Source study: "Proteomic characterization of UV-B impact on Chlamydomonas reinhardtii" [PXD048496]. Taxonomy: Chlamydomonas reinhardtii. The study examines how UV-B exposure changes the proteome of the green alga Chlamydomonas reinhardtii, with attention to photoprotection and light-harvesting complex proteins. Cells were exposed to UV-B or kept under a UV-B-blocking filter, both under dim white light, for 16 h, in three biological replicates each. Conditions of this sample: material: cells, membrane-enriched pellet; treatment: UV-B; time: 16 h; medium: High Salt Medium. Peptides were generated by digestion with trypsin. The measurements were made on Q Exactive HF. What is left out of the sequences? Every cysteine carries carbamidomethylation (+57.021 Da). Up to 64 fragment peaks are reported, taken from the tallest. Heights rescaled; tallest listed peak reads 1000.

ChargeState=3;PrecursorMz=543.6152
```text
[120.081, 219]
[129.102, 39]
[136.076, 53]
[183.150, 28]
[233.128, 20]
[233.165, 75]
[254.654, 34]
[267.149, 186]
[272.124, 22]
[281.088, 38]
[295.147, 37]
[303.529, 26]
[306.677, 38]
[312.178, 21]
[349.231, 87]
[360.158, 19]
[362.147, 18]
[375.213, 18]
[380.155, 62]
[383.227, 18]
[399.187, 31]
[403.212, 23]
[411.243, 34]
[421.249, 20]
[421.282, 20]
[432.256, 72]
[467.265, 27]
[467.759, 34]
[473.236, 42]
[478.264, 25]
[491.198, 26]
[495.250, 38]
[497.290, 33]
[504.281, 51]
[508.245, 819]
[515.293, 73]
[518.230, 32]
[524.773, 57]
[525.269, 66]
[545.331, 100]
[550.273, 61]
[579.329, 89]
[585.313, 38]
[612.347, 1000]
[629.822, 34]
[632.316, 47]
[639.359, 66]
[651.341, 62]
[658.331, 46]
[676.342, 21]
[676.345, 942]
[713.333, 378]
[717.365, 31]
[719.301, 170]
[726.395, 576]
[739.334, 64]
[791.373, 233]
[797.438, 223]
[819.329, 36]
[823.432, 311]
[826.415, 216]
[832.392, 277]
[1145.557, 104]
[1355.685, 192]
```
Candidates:
1) [+27.9949]-DHVQPNLAFAPVHR - 85%
Modified residues: formylation on the N-terminus | Error: +1.1 ppm | Taxon: Chlamydomonas reinhardtii | Precursor neutral mass: 1627.824 Da
Fragment ions:
  312.178 y2
  411.243 y3
  254.654 y4^2
  579.329 y5
  726.395 y6
  797.438 y7
  281.088 b2
  380.155 b3
  719.301 b6
  360.158 b6^2
  832.392 b7
  295.147 y2-NH3
  504.281 y9-NH3^2
  362.147 b3-H2O
  491.198 b4-NH3
  120.081 imm F